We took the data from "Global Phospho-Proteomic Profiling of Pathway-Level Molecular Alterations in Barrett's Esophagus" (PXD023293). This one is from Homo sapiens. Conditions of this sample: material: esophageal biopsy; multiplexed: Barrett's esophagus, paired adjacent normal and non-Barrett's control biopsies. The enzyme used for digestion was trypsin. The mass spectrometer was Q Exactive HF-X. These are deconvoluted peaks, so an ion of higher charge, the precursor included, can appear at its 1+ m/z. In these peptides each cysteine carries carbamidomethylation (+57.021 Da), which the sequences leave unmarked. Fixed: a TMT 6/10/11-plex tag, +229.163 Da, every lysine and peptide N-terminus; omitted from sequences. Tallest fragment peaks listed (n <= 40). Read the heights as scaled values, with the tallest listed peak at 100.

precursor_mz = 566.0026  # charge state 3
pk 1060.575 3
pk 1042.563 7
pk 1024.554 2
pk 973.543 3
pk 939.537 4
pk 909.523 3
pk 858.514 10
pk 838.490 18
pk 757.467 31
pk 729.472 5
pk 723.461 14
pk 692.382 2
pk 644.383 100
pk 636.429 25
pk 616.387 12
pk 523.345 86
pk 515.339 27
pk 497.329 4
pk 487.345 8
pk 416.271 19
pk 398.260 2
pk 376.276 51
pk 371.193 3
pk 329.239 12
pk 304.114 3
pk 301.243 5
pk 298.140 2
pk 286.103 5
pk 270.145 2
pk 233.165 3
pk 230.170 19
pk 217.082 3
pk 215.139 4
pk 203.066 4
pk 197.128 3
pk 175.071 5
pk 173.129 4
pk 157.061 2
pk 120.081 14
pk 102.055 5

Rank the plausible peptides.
{"VSVELTN(+0.98)SLFK": "99%"}

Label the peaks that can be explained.
376.276 [y1] | 523.345 [y2] | 636.429 [y3] | 723.461 [y4] | 838.490 [y5] | 939.537 [y6] | 329.239 [b1] | 416.271 [b2] | 515.339 [b3] | 644.383 [b4] | 757.467 [b5] | 858.514 [b6] | 973.543 [b7] | 1060.575 [b8] | 398.260 [b2-H2O] | 497.329 [b3-H2O] | 1042.563 [b8-H2O] | 301.243 [a1] | 487.345 [a3] | 616.387 [a4] | 729.472 [a5] | 175.071 [internal N(+0.98)S-CO] | 197.128 [internal LT-H2O] | 203.066 [internal N(+0.98)S] | 215.139 [internal LT] | 217.082 [internal TN(+0.98)] | 286.103 [internal TN(+0.98)S-H2O] | 304.114 [internal TN(+0.98)S] | 102.055 [imm E] | 120.081 [imm F] | 230.170 [cleaved tag]

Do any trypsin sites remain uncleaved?
Count: 0.

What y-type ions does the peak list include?
y1, y2, y3, y4, y5 and y6.

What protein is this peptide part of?
Junction plakoglobin (JUP, P14923), residues 664 to 674.

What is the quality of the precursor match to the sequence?
The mass error is 0.0 ppm, as the calculated m/z is 566.0026.